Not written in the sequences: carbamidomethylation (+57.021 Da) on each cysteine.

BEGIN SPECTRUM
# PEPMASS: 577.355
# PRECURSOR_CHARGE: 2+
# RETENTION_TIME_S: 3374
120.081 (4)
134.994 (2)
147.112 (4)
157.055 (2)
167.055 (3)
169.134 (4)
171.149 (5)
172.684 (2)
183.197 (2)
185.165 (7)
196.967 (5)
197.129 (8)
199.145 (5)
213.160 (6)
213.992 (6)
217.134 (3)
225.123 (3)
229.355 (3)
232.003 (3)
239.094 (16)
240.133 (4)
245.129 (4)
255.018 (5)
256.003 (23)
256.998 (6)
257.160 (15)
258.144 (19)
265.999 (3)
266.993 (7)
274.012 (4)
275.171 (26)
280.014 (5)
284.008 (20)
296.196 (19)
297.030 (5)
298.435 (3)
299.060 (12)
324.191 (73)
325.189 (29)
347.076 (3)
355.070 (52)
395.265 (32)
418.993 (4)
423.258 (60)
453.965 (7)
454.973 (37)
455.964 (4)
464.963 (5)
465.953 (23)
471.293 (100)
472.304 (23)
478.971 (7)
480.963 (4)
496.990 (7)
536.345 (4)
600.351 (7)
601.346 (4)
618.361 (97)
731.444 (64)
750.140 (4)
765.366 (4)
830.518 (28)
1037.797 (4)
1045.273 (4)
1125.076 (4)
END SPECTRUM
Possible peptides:
- [Gln->pyro-Glu]-QLVVLFPVQK: near certain
Formula: C57H92N12O13
Calculated monoisotopic mass: 1152.6907 Da
Source protein: Proline-rich acidic protein 1 (PRAP1, Q96NZ9)
Species: Homo sapiens
Precursor neutral mass: 1152.695 Da
Identified fragments: 147.112 y1 +K, 275.171 y2 +Q, 471.293 y4 +PV, 618.361 y5 +F, 731.444 y6 +L, 830.518 y7 +V, 225.123 b2 +[Gln->pyro-Glu]-QL, 324.191 b3 +V, 423.258 b4 +V, 536.345 b5 +L, 257.160 y2-H2O, 258.144 y2-NH3, 197.129 a2, 296.196 a3, 395.265 a4, 171.149 int. VV-CO, 185.165 int. LV-CO, 199.145 int. VV, 213.160 int. LV, 217.134 int. FP-CO, 245.129 int. FP, 325.189 int. PVQ, 120.081 Imm-F

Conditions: Taxon: Homo sapiens. The data were collected using HCD fragmentation.